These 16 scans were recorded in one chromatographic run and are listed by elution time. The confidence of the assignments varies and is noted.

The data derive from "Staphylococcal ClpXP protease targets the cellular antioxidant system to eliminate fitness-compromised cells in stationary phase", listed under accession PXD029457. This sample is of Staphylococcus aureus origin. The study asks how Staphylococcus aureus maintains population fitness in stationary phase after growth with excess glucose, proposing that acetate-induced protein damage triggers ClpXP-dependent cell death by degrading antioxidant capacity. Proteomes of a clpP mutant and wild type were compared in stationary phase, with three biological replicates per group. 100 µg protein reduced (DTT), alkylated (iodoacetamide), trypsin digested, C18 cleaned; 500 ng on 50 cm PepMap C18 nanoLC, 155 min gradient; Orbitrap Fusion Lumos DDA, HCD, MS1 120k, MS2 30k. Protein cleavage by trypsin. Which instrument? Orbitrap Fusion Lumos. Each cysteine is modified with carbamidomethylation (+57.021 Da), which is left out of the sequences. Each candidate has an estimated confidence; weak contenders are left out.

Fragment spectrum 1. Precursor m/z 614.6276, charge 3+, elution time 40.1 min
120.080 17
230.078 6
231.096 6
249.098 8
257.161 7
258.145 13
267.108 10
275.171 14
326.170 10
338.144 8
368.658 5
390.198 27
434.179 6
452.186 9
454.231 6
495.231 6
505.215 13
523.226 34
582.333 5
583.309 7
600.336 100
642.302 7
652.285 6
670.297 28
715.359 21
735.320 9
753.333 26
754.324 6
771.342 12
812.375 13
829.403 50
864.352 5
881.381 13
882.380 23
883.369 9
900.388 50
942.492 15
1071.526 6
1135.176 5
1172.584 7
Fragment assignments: 275.171 [y2 +QK], 390.198 [y3 +D], 600.336 [y5 +PI], 715.359 [y6 +D], 829.403 [y7 +N], 942.492 [y8 +L], 1071.526 [y9 +E], 1172.584 [y10 +T], 267.108 [b2 +EH], 338.144 [b3 +A], 452.186 [b4 +N], 523.226 [b5 +A], 670.297 [b6 +F], 771.342 [b7 +T], 900.388 [b8 +E], 257.161 [y2-H2O], 258.145 [y2-NH3], 582.333 [y5-H2O], 583.309 [y5-NH3], 812.375 [y7-NH3], 249.098 [b2-H2O], 434.179 [b4-H2O], 505.215 [b5-H2O], 652.285 [b6-H2O], 753.333 [b7-H2O], 754.324 [b7-NH3], 882.380 [b8-H2O], 883.369 [b8-NH3], 495.231 [a5], 642.302 [a6], 230.078 [internal ND], 231.096 [internal TE], 326.170 [internal DPI], 454.231 [internal PIDQ], 120.080 [F immonium]
Assignment: EHANAFTELNDPIDQK
Estimated confidence: secure, 99%
Source protein: Lysine--tRNA ligase (lysS, P67609)
Measured neutral mass: 1840.861 Da

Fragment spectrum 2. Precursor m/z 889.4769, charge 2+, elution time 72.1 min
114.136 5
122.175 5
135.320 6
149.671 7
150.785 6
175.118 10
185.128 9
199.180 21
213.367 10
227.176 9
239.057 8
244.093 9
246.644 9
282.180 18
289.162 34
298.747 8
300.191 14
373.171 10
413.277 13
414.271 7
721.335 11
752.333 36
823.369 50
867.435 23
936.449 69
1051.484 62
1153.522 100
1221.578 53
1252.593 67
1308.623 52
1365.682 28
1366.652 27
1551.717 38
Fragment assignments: 175.118 [y1 +R], 867.435 [y8], 1153.522 [y11 +GND], 1252.593 [y12 +V], 1365.682 [y13 +L], 300.191 [b3 +LSV], 413.277 [b4 +I], 282.180 [b3-H2O], 244.093 [internal DGA]
Assignment: LSVILVGNDGASQSYVR
Estimated confidence: probable, 90%
Source protein: Bifunctional protein FolD (folD, Q99V34)
Measured neutral mass: 1776.939 Da

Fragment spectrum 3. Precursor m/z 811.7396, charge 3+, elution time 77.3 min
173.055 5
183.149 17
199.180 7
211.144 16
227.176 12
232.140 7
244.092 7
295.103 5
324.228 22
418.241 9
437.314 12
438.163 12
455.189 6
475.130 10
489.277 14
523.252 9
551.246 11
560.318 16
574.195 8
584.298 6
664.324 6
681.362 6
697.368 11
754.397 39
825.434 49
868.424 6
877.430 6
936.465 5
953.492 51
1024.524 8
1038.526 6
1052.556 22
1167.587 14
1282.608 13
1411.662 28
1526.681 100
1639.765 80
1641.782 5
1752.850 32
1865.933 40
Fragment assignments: 232.140 [y2 +GR], 418.241 [y4 +SV], 489.277 [y5 +A], 560.318 [y6 +A], 697.368 [y7 +H], 754.397 [y8 +G], 825.434 [y9 +A], 953.492 [y10 +Q], 1052.556 [y11 +V], 1167.587 [y12 +D], 584.298 [y12^2], 1282.608 [y13 +D], 1411.662 [y14 +E], 1526.681 [y15 +D], 1639.765 [y16 +I], 1752.850 [y17 +L], 1865.933 [y18 +L], 1038.526 [y20^2 +PI], 173.055 [b2 +GD], 244.092 [b3 +A], 455.189 [b5 +NP], 681.362 [b7 +IL], 936.465 [y10-NH3], 868.424 [y17-NH3^2], 438.163 [b5-NH3], 551.246 [b6-NH3], 664.324 [b7-NH3], 183.149 [internal PI-CO], 199.180 [internal IL-CO], 211.144 [internal PI], 227.176 [internal IL], 324.228 [internal PIL], 437.314 [internal PILL], 475.130 [internal DEDD]
Assignment: GDANPILLIDEDDVQAGHAASVGR
Estimated confidence: secure, 99%
Measured neutral mass: 2432.197 Da

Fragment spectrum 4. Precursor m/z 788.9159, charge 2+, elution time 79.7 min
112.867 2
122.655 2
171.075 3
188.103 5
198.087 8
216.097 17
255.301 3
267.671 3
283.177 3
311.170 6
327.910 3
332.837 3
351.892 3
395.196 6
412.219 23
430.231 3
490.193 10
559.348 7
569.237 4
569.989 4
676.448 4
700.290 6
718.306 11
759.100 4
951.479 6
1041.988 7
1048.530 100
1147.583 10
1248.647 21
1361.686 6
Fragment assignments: 559.348 [y5], 951.479 [y8 +YND], 1048.530 [y9 +P], 1147.583 [y10 +V], 1248.647 [y11 +T], 216.097 [b2 +NT], 430.231 [b4 +IT], 198.087 [b2-H2O], 311.170 [b3-H2O], 412.219 [b4-H2O], 188.103 [a2], 490.193 [internal PYND], 718.306 [internal PYNDLD]
Assignment: NTITVPYNDLDALK
Estimated confidence: probable, 90%
Measured neutral mass: 1575.817 Da

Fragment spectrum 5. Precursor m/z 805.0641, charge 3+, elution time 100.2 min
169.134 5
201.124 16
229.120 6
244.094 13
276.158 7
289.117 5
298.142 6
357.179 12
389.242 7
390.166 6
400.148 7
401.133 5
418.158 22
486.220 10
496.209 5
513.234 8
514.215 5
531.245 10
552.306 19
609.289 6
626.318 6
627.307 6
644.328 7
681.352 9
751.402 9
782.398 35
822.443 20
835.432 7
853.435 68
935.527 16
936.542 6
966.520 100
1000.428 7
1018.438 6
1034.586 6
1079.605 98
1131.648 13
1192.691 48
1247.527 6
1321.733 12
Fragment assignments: 751.402 [y6], 822.443 [y7 +A], 935.527 [y8 +L], 1131.648 [y10 +PV], 229.120 [b2 +EV], 1018.438 [b9], 298.142 [b3-H2O], 1000.428 [b9-H2O], 201.124 [a2]
Assignment: EVSMGYDHVYTPVLANVDLYK
Estimated confidence: probable, 90%
Source protein: Threonine--tRNA ligase (thrS, P67584)
Measured neutral mass: 2412.170 Da
Apparently also in the isolation window: SSNELLLATEYLEK, charge 2, m/z 805.42; its peaks: 276.158 [y2], 289.117 [b3], 389.242 [y3], 418.158 [b4], 531.245 [b5], 552.306 [y4], 644.328 [b6], 681.352 [y5], 782.398 [y6], 853.435 [y7], 966.520 [y8], 1079.605 [y9], 1192.691 [y10], 1321.733 [y11]

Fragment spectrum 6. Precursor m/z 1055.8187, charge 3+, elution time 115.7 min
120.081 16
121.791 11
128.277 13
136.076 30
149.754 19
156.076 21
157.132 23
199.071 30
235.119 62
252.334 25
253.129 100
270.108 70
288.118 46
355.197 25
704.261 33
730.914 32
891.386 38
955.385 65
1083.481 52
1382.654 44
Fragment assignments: 156.076 [y1 +H], 253.129 [y2 +P], 955.385 [y8], 1083.481 [y9 +K], 1382.654 [y11 +WI], 288.118 [b3 +ESA], 235.119 [y2-H2O], 891.386 [y8-CH4SO], 199.071 [b2-H2O], 270.108 [b3-H2O], 355.197 [internal KPE], 120.081 [F immonium], 136.076 [Y immonium]
Assignment: ESAIQTGYVTEEQFEAWIKPEDM(ox)VDPH
Estimated confidence: uncertain, 60%
Alternative assignments: something unlisted - uncertain, 40%
Measured neutral mass: 3164.434 Da

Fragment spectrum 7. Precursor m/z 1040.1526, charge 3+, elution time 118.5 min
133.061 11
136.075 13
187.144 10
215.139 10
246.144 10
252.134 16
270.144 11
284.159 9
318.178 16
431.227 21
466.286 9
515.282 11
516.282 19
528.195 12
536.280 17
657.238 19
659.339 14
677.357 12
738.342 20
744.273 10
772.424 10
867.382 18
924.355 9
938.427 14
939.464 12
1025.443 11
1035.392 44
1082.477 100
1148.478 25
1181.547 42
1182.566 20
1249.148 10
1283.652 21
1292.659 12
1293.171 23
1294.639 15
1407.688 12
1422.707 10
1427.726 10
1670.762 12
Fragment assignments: 318.178 [y3 +NGK], 536.280 [y5 +AF], 738.342 [y7 +SD], 867.382 [y8 +E], 938.427 [y9 +A], 1025.443 [y10 +S], 1082.477 [y11 +G], 1181.547 [y12 +V], 1294.639 [y13 +I], 1422.707 [y14 +Q], 677.357 [b6], 284.159 [b3-H2O], 431.227 [b4-H2O], 659.339 [b6-H2O], 772.424 [b7-H2O], 528.195 [internal PGDEE], 657.238 [internal PGDEEE], 136.075 [Y immonium]
Assignment: TVTFVELPGDEEESYQIVGSAESDAFNGK
Estimated confidence: probable, 90%
Source protein: Transcription elongation factor GreA (greA, P64283)
Measured neutral mass: 3117.436 Da

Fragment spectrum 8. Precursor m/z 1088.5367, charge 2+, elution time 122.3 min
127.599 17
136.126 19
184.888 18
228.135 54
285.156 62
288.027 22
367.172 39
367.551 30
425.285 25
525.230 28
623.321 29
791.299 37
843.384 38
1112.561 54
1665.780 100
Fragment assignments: 843.384 [y7], 1112.561 [y10 +AVV], 228.135 [b2 +NL], 285.156 [b3 +G]
Assignment: NLGINPEYYAVVDFTGFEK
Estimated confidence: uncertain, 60%
Alternative assignments: something unlisted - uncertain, 40%
Measured neutral mass: 2175.059 Da

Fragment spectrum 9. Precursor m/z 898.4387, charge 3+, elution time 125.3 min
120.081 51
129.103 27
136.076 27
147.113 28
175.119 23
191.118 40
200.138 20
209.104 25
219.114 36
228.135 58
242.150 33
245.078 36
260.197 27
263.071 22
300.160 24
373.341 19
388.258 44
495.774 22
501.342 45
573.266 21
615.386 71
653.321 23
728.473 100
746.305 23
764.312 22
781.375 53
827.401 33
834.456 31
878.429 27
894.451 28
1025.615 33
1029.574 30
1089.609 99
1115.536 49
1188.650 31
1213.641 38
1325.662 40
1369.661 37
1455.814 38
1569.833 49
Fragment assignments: 147.113 [y1 +K], 260.197 [y2 +L], 388.258 [y4 +GA], 501.342 [y5 +I], 615.386 [y6 +N], 728.473 [y7 +I], 1089.609 [y10 +DM(ox)V], 219.114 [b2 +AF], 764.312 [b7], 129.103 [y1-H2O], 746.305 [b7-H2O], 191.118 [a2], 242.150 [internal IGA], 120.081 [F immonium]
Assignment: AFETEDAIQNGADEIDM(ox)VINIGALK
Estimated confidence: probable, 90%
Measured neutral mass: 2692.294 Da

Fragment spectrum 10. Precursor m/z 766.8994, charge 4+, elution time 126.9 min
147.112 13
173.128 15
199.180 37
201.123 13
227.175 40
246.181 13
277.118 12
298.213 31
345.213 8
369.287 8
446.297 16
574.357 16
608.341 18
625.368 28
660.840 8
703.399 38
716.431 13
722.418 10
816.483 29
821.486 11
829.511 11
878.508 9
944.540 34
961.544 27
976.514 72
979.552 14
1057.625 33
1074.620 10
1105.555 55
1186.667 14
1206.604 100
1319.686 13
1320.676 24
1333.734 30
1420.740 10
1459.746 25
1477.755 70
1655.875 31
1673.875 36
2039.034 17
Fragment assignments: 147.112 [y1 +K], 345.213 [y3 +PT], 976.514 [y16^2], 2039.034 [y17 +S], 227.175 [b2 +LI], 1459.746 [b26^2], 722.418 [y12-H2O^2], 1673.875 [y14-NH3], 199.180 [a2]
Assignment: LINESGIDLASNFDNRPFIDVFLEPTK
Estimated confidence: uncertain, 60%
Alternative assignments: something unlisted - uncertain, 40%
Measured neutral mass: 3063.568 Da
Apparently also in the isolation window: ILAVGGNPVGTLTECLEQSIVK, charge 3, m/z 766.75; its peaks: 246.181 [y2], 298.213 [b3], 446.297 [y4], 574.357 [y5], 625.368 [b7], 703.399 [y6], 816.483 [y7], 821.486 [b9], 878.508 [b10], 1105.555 [y9], 1206.604 [y10], 1319.686 [y11], 1420.740 [y12], 1477.755 [y13]

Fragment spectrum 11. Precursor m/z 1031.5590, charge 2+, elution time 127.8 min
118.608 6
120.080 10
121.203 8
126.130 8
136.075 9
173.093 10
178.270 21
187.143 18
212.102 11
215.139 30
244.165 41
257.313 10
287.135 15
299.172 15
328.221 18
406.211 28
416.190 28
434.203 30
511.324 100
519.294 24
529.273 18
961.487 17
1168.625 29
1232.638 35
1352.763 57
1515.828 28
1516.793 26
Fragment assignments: 244.165 [y2 +PK], 511.324 [y5 +PGL], 1232.638 [y12], 1515.828 [y15 +VAL], 287.135 [b4], 434.203 [b5 +F], 1352.763 [y14-CH4SO], 212.102 [b3-H2O], 416.190 [b5-H2O], 529.273 [b6-H2O], 406.211 [a5], 187.143 [internal LT-CO], 215.139 [internal LT], 120.080 [F immonium]
Assignment: TGAGFIVALTGAIM(ox)TMPGLPK
Estimated confidence: uncertain, 60%
Alternative assignments: TGAGFIVALTGAIMTM(ox)PGLPK - outside chance, 30%
Source protein: Formate--tetrahydrofolate ligase (fhs, Q99TD2)
Measured neutral mass: 2061.103 Da

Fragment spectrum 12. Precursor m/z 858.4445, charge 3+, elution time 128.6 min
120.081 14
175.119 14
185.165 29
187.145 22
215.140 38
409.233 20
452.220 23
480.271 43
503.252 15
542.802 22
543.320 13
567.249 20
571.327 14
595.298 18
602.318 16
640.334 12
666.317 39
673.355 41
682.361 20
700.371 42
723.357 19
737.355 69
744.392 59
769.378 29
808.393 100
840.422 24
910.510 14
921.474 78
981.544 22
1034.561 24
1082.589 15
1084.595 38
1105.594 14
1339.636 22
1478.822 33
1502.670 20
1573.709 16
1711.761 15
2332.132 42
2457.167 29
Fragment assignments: 452.220 [y4], 567.249 [y5 +D], 666.317 [y6 +V], 737.355 [y7 +A], 808.393 [y8 +A], 921.474 [y9 +L], 1034.561 [y10 +I], 1105.594 [y11 +A], 215.140 [b2 +TL], 571.327 [b5 +LGW], 700.371 [b6 +E], 910.510 [b8 +PI], 981.544 [b9 +A], 1082.589 [b10 +T], 503.252 [y5-CH4SO], 602.318 [y6-CH4SO], 673.355 [y7-CH4SO], 744.392 [y8-CH4SO], 682.361 [b6-H2O], 187.145 [a2], 640.334 [internal PIATQE]
Assignment: TLLGWEPIATQEEAILAAVDSM(ox)AK
Estimated confidence: secure, 99%
Measured neutral mass: 2572.312 Da

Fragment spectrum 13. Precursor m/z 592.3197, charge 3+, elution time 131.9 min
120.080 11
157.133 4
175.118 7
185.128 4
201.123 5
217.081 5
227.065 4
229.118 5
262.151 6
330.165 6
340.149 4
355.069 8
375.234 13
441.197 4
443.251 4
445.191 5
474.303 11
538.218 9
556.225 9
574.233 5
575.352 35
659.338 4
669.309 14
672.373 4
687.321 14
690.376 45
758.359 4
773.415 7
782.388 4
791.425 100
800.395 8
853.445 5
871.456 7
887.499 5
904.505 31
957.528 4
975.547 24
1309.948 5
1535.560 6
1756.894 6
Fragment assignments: 175.118 [y1 +R], 262.151 [y2 +S], 375.234 [y3 +I], 474.303 [y4 +V], 575.352 [y5 +T], 690.376 [y6 +D], 791.425 [y7 +T], 904.505 [y8 +I], 975.547 [y9 +A], 574.233 [b5], 687.321 [b6 +L], 800.395 [b7 +L], 672.373 [y6-H2O], 773.415 [y7-H2O], 957.528 [y9-H2O], 227.065 [b2-H2O], 340.149 [b3-H2O], 441.197 [b4-H2O], 556.225 [b5-H2O], 669.309 [b6-H2O], 782.388 [b7-H2O], 217.081 [a2], 330.165 [a3], 157.133 [internal LA-CO], 185.128 [internal LA], 201.123 [internal TV], 229.118 [internal DL], 443.251 [internal LTDL], 445.191 [internal DLTD]
Assignment: EDLTDLLAITDTVISR
Estimated confidence: secure, 99%
Source protein: UDP-N-acetylglucosamine--N-acetylmuramyl-(pentapeptide) pyrophosphoryl-undecaprenol N-acetylglucosamine transferase (murG, P65481)
Measured neutral mass: 1773.937 Da

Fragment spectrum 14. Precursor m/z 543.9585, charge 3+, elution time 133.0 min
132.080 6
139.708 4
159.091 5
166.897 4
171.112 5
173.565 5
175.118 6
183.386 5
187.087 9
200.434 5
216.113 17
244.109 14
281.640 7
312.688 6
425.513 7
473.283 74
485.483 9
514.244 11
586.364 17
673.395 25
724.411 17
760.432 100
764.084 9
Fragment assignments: 175.118 [y1 +R], 473.283 [y4 +ANI], 586.364 [y5 +I], 673.395 [y6 +S], 760.432 [y7 +S], 244.109 [b2 +GW], 216.113 [a2], 171.112 [internal GI], 159.091 [W immonium]
Assignment: GWGIDDLLSSIANIR
Estimated confidence: probable, 90%
Measured neutral mass: 1628.854 Da

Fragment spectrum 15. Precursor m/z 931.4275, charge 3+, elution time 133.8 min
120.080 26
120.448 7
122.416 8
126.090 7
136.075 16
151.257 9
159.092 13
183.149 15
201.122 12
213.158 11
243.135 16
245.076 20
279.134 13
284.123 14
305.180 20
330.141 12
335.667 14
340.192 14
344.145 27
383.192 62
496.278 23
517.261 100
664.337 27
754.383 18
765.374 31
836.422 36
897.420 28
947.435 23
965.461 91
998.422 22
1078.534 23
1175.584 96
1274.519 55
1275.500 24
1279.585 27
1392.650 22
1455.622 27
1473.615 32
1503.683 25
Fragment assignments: 305.180 [y3 +GTK], 517.261 [y5 +PD], 664.337 [y6 +F], 765.374 [y7 +T], 383.192 [y7^2], 836.422 [y8 +A], 965.461 [y9 +E], 1078.534 [y10 +I], 245.076 [b2 +ED], 344.145 [b3 +V], 947.435 [y9-H2O], 243.135 [internal IE], 120.080 [F immonium]
Assignment: EDVMDGVEHMITDIEIEATFPDGTK
Estimated confidence: probable, 90%
Source protein: Urease subunit gamma (ureA, P67718)
Measured neutral mass: 2791.261 Da

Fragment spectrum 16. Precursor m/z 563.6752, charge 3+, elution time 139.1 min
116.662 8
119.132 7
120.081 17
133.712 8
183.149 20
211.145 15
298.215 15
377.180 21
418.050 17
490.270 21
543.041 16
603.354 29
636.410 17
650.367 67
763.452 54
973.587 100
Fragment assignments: 650.367 [y6], 763.452 [y7 +L], 973.587 [y9 +PI], 377.180 [b4], 490.270 [b5 +L], 603.354 [b6 +I], 183.149 [internal IP-CO], 211.145 [internal IP], 298.215 [internal ALI], 120.081 [F immonium]
Assignment: SAFALIIPILSGFIAR
Estimated confidence: probable, 90%
Measured neutral mass: 1688.004 Da